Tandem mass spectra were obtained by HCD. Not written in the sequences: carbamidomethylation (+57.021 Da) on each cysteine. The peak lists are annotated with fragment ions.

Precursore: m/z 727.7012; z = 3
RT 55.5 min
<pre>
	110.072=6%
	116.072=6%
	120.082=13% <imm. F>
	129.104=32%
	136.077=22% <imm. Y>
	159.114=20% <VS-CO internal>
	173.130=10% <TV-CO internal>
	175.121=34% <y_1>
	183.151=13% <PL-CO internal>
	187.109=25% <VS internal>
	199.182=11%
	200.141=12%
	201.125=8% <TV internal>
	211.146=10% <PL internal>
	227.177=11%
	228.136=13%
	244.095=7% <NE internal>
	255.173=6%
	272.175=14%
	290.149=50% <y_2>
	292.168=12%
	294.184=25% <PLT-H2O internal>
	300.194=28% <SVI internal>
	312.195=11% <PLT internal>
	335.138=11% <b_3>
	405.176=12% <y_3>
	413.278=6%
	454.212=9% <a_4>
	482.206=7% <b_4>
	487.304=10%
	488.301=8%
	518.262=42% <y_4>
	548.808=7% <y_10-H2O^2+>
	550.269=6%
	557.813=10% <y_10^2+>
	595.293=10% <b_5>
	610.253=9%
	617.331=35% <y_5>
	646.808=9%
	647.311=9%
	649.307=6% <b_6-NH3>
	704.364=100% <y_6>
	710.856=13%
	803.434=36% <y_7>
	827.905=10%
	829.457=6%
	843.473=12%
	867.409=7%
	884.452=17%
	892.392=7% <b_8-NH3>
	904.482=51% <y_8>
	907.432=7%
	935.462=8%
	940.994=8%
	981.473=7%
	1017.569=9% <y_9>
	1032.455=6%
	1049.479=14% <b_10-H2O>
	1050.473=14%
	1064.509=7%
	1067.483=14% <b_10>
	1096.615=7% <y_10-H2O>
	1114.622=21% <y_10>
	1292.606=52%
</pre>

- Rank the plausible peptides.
  #1 YGNFLANEASPLTVSVIDDR: 90%

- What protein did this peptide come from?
  V-type proton ATPase subunit d 1 (ATP6V0D1, P61421), residues 54 to 73.

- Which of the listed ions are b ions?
  b3, b4, b5 and b10.